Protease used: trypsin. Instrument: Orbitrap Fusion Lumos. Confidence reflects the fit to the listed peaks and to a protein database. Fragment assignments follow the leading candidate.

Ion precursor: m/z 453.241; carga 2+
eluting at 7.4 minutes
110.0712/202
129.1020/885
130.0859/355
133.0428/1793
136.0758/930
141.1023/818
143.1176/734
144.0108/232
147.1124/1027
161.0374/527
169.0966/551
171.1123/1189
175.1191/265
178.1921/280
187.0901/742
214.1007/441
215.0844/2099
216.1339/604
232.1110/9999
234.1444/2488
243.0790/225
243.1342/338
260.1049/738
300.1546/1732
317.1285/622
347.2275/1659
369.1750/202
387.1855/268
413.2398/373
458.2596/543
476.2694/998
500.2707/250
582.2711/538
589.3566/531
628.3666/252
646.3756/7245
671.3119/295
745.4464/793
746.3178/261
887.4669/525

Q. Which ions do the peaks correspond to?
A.
a2 232.1110
y6 646.3756
y2 234.1444
a1 133.0428
internal GLE 300.1546
y3 347.2275
internal GL 171.1123
y1 147.1124
y4 476.2694
y1-H2O 129.1020
y7 745.4464
b2 260.1049
internal GL-CO 143.1176
b3 317.1285
y2-H2O 216.1339
y4-H2O 458.2596
y5 589.3566
internal GLEL 413.2398
y1-NH3 130.0859
internal LE 243.1342
y6-H2O 628.3666

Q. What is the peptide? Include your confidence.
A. C[+57.0215]VGLELSK
Confidence: 99%
Next best: n/a